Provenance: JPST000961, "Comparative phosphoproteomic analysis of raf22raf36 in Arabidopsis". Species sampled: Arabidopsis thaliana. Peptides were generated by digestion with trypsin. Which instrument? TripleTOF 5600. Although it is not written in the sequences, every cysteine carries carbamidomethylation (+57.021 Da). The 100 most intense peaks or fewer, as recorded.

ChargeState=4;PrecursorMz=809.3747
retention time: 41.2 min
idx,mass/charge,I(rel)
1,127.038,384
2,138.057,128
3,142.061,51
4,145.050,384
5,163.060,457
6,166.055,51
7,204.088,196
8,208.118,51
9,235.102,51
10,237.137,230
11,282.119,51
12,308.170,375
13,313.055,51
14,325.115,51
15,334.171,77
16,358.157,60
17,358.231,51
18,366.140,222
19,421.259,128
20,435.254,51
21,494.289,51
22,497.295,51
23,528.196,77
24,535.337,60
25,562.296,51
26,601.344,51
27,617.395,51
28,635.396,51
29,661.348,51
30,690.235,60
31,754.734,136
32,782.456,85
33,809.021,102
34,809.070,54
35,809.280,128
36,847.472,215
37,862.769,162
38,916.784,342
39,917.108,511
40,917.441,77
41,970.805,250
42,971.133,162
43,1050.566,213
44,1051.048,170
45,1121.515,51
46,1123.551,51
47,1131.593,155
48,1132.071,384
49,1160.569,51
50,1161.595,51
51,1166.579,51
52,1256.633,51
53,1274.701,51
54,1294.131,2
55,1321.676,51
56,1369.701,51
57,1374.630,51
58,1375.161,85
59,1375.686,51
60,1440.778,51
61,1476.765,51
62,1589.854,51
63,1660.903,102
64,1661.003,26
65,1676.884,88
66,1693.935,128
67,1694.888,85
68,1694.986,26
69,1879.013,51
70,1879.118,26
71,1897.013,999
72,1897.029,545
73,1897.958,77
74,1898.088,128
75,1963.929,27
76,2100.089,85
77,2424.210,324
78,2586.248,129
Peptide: VHAILTYN[Glycan:HexNAc2Hex7]GTNHLIK - 0.90
Monoisotopic mass: 3233.4597 Da
Mass error: +3.1 ppm
Bonds covered: 6 of 14
Residues the ladder does not order: V1-H2, L5-T6, Y7-N8, G9-H12, L13-K15
What each peak is: y7 (782.456); b2 (237.137); b3 (308.170); b4 (421.259); b6 (635.396); b12 (1321.676); b12^2 (661.348); y13-17 (1440.778); HexNAc fragment oxonium (138.057); HexNAc oxonium (204.088); HexHexNAc oxonium (366.140); Hex2HexNAc oxonium (528.196); Y3^3 (754.734); Y0^2 (847.472); Y5^3 (862.769); Y2^2 (1050.566); Y3^2 (1131.593); Y0 (1693.935); Y1 (1897.013); Y2 (2100.089); Y4 (2424.210); Y5 (2586.248)